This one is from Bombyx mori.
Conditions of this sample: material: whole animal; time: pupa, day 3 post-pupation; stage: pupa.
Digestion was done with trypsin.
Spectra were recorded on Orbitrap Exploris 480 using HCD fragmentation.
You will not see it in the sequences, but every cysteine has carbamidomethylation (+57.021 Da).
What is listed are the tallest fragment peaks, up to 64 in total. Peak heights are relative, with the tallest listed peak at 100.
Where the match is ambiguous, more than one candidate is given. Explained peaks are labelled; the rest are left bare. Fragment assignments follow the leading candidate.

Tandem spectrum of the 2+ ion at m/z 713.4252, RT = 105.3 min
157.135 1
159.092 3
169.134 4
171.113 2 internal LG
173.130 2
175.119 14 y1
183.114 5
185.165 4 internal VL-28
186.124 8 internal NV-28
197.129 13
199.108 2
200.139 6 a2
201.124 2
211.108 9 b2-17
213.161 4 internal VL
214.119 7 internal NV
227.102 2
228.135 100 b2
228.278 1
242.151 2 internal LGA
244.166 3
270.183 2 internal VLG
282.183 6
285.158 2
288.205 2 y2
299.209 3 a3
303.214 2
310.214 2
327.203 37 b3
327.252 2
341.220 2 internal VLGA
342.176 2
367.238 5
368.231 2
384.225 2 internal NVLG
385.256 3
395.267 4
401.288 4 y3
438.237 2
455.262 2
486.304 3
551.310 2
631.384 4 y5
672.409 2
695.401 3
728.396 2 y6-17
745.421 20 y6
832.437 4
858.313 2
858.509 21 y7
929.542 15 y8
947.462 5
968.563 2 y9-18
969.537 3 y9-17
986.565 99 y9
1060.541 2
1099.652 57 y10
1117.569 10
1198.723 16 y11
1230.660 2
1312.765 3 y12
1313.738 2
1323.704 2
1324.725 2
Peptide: INVLGAINTEIIR (prob. 99%)
Theoretical neutral mass: 1424.8351 Da
Share of listed intensity explained: 80%
Precursor neutral mass: 1424.836 Da